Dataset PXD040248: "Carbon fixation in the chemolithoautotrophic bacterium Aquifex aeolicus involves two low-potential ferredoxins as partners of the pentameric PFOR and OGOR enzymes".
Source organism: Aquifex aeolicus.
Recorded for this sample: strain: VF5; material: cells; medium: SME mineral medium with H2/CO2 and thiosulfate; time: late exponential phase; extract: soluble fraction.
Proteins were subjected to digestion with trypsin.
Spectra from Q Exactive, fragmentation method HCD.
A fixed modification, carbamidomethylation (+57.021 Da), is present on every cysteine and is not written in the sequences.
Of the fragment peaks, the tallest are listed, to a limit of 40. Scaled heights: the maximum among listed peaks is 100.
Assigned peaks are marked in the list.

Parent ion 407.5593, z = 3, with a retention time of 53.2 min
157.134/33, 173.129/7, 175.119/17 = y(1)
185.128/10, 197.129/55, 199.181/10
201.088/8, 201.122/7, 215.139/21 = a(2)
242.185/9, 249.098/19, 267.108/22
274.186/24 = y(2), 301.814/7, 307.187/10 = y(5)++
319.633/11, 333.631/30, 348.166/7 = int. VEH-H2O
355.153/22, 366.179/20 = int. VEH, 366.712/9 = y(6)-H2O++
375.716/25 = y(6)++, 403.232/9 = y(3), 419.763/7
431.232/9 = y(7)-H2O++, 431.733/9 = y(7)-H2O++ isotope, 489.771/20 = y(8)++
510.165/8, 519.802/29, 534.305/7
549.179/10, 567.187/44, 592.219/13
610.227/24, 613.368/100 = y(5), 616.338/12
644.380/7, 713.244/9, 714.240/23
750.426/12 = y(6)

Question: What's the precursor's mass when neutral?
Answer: A neutral mass of 1219.656 Da follows from (m/z − 1.00728) × 3.

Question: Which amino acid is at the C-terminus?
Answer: R, arginine.

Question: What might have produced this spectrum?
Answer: EIVEHPIEVR (prob. 99%)

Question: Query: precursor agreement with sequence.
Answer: The error is 0.0 ppm relative to the theoretical m/z of 407.5593.

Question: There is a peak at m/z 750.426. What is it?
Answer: At m/z 750.426 the ion is y(6), which denotes the last 6 residues (HPIEVR), charge 1+.

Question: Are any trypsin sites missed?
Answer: Missed cleavages: none.

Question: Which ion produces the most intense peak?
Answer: For m/z 613.368, the assignment is y(5): the last 5 residues (PIEVR), charge 1+.